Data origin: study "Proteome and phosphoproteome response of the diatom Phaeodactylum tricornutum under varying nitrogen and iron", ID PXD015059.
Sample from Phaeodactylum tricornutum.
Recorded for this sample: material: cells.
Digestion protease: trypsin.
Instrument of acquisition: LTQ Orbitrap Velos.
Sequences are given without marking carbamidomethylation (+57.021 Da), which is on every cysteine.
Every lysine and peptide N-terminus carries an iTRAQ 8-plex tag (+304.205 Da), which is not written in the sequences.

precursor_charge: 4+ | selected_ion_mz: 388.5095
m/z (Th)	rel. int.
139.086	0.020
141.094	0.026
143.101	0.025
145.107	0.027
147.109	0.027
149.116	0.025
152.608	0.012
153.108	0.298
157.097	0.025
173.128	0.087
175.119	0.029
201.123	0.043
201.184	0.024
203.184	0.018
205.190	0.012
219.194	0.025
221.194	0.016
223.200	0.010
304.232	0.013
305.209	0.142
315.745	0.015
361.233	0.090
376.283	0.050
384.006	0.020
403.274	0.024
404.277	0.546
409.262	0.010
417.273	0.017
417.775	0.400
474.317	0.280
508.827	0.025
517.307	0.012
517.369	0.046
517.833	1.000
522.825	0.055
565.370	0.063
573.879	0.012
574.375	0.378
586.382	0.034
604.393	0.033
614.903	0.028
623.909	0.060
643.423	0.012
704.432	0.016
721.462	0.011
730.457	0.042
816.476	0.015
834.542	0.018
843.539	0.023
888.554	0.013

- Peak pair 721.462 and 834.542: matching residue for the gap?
  A gap of 113.080 fits leucine or isoleucine (L/I), residue mass 113.084.

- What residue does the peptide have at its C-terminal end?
  Arginine, written R.

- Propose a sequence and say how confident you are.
  1) VLSIINKR (prob. 99%)

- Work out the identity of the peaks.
  m/z 173.128: LS-CO internal
m/z 175.119: y1
m/z 201.123: LS internal
m/z 305.209: intact tag
m/z 361.233: y3 2+
m/z 376.283: a1
m/z 384.006: precursor-H2O 4+
m/z 404.277: b1
m/z 409.262: y4-NH3 2+
m/z 417.775: y4 2+
m/z 474.317: y5 2+
m/z 508.827: y6-H2O 2+
m/z 517.833: y6 2+
m/z 565.370: y7-H2O 2+
m/z 574.375: y7 2+
m/z 586.382: b3-H2O
m/z 604.393: b3
m/z 704.432: y3-NH3
m/z 721.462: y3
m/z 834.542: y4

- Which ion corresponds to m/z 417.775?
  That peak, m/z 417.775, is y4 2+: the last 4 residues (INKR), charge 2+.

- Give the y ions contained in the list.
  y1, y3, y4, y5, y6 and y7.

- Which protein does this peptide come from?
  Heat shock protein Hsp90 (HSP90, B7GEF7), residues 425 to 432.

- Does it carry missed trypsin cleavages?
  Yes, 1: after K7.